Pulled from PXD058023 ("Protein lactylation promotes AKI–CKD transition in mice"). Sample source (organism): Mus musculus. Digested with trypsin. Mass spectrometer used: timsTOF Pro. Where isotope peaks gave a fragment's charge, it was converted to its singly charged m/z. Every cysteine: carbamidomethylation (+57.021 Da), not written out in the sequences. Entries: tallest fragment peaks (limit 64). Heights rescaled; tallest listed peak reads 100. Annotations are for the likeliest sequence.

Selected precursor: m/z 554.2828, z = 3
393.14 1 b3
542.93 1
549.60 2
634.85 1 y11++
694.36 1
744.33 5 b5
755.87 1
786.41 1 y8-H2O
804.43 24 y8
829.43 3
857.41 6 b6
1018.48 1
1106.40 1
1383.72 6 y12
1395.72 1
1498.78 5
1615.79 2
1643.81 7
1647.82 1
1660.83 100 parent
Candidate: YNDK(hib)HIPGSPFTAK
Reliability: 40%